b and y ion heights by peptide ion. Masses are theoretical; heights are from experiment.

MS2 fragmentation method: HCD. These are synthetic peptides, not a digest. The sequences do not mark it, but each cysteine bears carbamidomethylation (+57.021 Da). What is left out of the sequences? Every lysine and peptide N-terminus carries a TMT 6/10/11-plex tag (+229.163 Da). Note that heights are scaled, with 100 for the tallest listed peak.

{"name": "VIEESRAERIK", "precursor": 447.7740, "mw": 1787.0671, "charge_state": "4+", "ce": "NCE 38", "productMz": [323.234,329.239,363.563,376.276,387.755,406.577,423.274,433.912,442.323,471.607,472.274,487.286,489.360,507.793,544.841,571.365,572.314,609.362,673.883,700.408,706.907,730.425], "abundance": [10,44,100,53,3,15,23,11,34,3,6,10,17,1,3,40,6,2,4,31,2,7], "assignment": ["y3^2","b1","y7^3","y1","y4^2","y8^3","y5^2","b9^3","b2","b10^3","b6^2","y10^3","y2","b7^2","y7^2","b3","b8^2","y8^2","y9^2","b4","b10^2","y10^2"]}

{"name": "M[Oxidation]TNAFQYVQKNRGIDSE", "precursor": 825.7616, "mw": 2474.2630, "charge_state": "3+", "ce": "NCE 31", "productMz": [377.206,638.346,663.333,687.881,769.412,810.402,833.442,938.460,999.516,1050.040], "abundance": [33,17,33,17,33,33,17,17,100,50], "assignment": ["b1","y9^2","b4","y10^2","y11^2","b5","y12^2","b6","y15^2","y16^2"]}

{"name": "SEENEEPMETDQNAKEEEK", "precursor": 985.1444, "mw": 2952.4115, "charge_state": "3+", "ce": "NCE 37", "productMz": [317.202,376.276,446.245,505.318,560.834,575.287,596.353,634.361,653.374,689.330,717.404,763.404,774.917,818.373,825.441,889.962,947.416,955.482,1004.009,1044.468,1068.530,1096.015,1120.661,1160.536,1175.509,1190.073,1191.698,1225.057,1254.594,1289.579,1304.551,1520.626], "abundance": [21,44,40,27,9,39,24,25,18,34,86,30,10,64,21,9,100,3,54,6,8,4,11,5,7,3,9,5,3,3,8,12], "assignment": ["b1","y1","b2","y2","y5^2","b3","y6^2","y3","y7^2","b4","y8^2","y4","y9^2","b5","y10^2","y11^2","b6","y12^2","y13^2","b7","y14^2","b15^2","y5","b16^2","b8","y16^2","y6","b17^2","y17^2","b18^2","b9","b11"]}